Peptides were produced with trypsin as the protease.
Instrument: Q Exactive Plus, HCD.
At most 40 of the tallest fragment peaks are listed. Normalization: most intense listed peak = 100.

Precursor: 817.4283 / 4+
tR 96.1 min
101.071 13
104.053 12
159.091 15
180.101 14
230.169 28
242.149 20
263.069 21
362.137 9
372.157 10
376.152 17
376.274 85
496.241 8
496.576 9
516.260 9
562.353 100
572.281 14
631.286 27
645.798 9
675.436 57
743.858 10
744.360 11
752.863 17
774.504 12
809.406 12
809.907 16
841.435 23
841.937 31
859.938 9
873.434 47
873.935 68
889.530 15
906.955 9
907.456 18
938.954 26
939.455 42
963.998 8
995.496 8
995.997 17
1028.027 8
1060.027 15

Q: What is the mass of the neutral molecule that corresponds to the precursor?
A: 3265.684 Da, found by subtracting 1.00728 from the m/z and multiplying the difference by 4.

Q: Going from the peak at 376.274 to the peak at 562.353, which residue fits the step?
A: Between the peaks lies a gap of 186.079, matching tryptophan (W), for which the residue mass is 186.079.

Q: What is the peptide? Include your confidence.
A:
  [+229.1629]-NGDDLRQDM[+15.9949]LTLQMIQLM[+15.9949]DVLWK[+229.1629]	0.98

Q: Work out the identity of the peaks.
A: Imm-Q (101.071) | Imm-M (104.053) | Imm-W (159.091) | whole tag (230.169) | internal LQ (242.149) | internal DM[+15.9949] (263.069) | internal M[+15.9949]DV (362.137) | internal DM[+15.9949]L (376.152) | y1 (376.274) | b3 (516.260) | y2 (562.353) | b8^2 (572.281) | b4 (631.286) | b9^2 (645.798) | y3 (675.436) | b11-H2O^2 (743.858) | b11-H2O^2 M+1 (744.360) | b11^2 (752.863) | y4 (774.504) | b12^2 (809.406) | b12^2 M+1 (809.907) | b13^2 (873.434) | b13^2 M+1 (873.935) | y5 (889.530) | b14^2 (938.954) | b14^2 M+1 (939.455) | b15^2 (995.496) | b15^2 M+1 (995.997)

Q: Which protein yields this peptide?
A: Phosphatidylinositol 4,5-bisphosphate 3-kinase catalytic subunit delta isoform (Pik3cd, O35904), residues 779 to 801; the same sequence is also encoded elsewhere (other genes: 1).

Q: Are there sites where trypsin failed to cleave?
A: The chain stayed uncut after R6, which makes 1.

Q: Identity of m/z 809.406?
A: m/z 809.406 is b12^2: the first 12 residues (NGDDLRQDMLTL), charge 2+.